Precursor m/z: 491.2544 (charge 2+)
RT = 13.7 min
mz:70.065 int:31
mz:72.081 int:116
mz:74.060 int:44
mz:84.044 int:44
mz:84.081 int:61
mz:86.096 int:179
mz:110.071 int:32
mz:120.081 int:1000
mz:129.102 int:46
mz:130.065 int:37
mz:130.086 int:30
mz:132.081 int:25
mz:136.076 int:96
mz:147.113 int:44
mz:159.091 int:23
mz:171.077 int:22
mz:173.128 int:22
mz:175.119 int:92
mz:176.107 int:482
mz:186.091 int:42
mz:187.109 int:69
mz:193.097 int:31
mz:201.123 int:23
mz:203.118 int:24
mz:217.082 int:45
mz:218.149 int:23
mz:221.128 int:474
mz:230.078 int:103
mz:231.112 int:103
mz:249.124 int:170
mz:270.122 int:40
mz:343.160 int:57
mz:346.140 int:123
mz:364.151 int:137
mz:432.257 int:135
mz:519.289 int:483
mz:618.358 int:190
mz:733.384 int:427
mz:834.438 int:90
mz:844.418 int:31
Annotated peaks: 175.119: y1, 432.257: y4, 519.289: y5, 618.358: y6, 733.384: y7, 834.438: y8, 249.124: b2, 364.151: b3, 231.112: b2-H2O, 346.140: b3-H2O, 221.128: a2, 173.128: int. TV-CO, 187.109: int. VS, 201.123: int. TV, 217.082: int. TD, 72.081: imm V, 74.060: imm T, 120.081: imm F
Potential peptides:
#1 FTDVSGTVR, 99%
Theoretical neutral mass: 980.4927 Da
Precursor error: +1.6 ppm
Explained intensity: 71%
Bond coverage: 6 of 8
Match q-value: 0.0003
Precursor neutral mass: 980.494 Da
Residues whose order the peaks leave open: G6-V8

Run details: Conditions of this sample: organism: Arabidopsis thaliana; strain: Columbia; material: native 2D gel piece of submerged culture medium; genotype: wild type; medium: B5 liquid medium with 1% sucrose; extract: in-gel Lys-C/trypsin digest; in-gel activity: highest active spot. Enzyme used for proteolysis: trypsin. Instrument: Q Exactive (fragmentation by HCD).